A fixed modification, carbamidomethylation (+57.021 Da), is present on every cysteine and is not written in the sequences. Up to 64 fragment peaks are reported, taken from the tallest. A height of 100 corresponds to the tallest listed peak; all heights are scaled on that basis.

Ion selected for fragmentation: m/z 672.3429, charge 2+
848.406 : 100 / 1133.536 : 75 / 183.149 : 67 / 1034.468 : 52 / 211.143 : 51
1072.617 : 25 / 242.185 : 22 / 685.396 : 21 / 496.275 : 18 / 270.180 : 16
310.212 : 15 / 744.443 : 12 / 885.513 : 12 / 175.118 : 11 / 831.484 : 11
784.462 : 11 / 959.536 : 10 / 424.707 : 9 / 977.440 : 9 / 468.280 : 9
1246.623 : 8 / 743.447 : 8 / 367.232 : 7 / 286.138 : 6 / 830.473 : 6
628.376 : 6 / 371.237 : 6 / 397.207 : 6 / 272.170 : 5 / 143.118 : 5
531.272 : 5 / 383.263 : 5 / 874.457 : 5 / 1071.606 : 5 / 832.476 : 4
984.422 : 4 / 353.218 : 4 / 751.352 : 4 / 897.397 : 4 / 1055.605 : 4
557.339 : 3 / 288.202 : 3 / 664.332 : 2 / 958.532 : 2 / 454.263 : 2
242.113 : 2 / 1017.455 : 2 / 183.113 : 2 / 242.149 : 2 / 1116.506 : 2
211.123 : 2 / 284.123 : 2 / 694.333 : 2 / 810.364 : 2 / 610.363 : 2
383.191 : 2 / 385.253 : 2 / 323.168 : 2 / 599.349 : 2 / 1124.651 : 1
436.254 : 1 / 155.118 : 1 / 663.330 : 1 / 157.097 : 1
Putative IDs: {"PIVGEPGYCPVR": "99%"}
Molecular formula: C60H94N16O17S
Calculated mass: 1342.6704 Da
Explained intensity: 68%
Protein: Bromodomain-containing protein 7 (BRD7, Q9NPI1)
Taxon: Homo sapiens
Neutral mass: 1342.671 Da
Order taken from the database: P10-V11
What each peak is: 157.097 [internal-VG], 175.118 [y1], 183.149 [a2], 211.143 [b2], 270.180 [internal-IVG], 284.123 [internal-GEP], 286.138 [internal-VGE], 310.212 [b3], 367.232 [b4], 371.237 [y3], 383.191 [internal-VGEP], 424.707 [y7^2], 468.280 [a5], 496.275 [b5], 531.272 [y4], 663.330 [precursor-18^2], 694.333 [y5], 751.352 [y6], 848.406 [y7], 977.440 [y8], 1034.468 [y9], 1116.506 [y10-17], 1133.536 [y10], 1246.623 [y11]

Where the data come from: In terms of species, the sample is from Homo sapiens. Conditions of this sample: run type: fraction series; strain: Jurkat; material: cell lysate; extract: ubiquitinated peptides (COFRADIC enrichment); method: Q Exactive. Fragmentation: HCD.